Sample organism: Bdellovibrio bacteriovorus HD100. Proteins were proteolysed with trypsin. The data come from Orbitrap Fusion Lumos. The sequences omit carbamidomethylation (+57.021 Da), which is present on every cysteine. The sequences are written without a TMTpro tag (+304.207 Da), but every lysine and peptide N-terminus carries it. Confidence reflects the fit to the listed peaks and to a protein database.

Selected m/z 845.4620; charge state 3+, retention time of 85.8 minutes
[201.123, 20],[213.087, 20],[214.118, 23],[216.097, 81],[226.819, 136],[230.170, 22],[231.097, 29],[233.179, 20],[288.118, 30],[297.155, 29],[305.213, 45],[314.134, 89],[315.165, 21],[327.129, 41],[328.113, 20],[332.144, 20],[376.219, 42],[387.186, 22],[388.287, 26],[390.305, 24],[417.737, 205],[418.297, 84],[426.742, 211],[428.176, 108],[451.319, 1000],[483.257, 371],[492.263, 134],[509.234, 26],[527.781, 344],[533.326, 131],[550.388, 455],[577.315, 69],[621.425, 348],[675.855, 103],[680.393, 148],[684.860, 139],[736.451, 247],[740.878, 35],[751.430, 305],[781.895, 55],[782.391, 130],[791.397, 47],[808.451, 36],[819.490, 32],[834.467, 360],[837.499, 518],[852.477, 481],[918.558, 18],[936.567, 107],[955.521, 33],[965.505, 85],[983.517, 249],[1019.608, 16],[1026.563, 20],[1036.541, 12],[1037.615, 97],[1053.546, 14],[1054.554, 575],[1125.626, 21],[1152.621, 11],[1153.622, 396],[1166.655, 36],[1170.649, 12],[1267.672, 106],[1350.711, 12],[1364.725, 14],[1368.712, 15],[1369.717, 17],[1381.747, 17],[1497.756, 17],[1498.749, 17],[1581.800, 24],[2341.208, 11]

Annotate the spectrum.
451.319 [y1], 1054.554 [b7], 837.499 [y5], 852.477 [b5], 550.388 [y2], 1153.622 [b8], 834.467 [b5-18], 621.425 [y3], 751.430 [b4], 983.517 [b6], 736.451 [y4], 680.393 [b3], 533.326 [b2], 936.567 [y6], 1267.672 [b9], 1037.615 [y7], 314.134 [int(TET-18)], 965.505 [b6-18], 418.297 [b1], 216.097 [int(NT)], 305.213 [whole tag], 1166.655 [y8], 955.521 [a6], 819.490 [y5-18], 288.118 [int(TDA)], 231.097 [int(TE)], 297.155 [int(VNT-18)], 390.305 [a1], 214.118 [int(VN)], 387.186 [int(VTDA)], 1125.626 [a8], 315.165 [int(VNT)], 201.123 [int(TV)], 213.087 [int(TE-18)], 332.144 [int(TET)], 1026.563 [a7], 918.558 [y6-18], 1498.749 [b11 isotope], 1381.747 [y10], 1369.717 [b10 isotope], 1497.756 [b11], 1019.608 [y7-18], 1368.712 [b10], 1364.725 [y10-17], 1036.541 [b7-18], 1350.711 [b10-18]

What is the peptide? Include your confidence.
IDFATMAVNTETVTDAVK
Chance of being right: 99%

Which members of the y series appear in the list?
y1, y2, y3, y4, y5, y6, y7, y8 and y10.

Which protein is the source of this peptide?
Protein translocase subunit SecA (secA, Q6MR29), residues 705 to 722.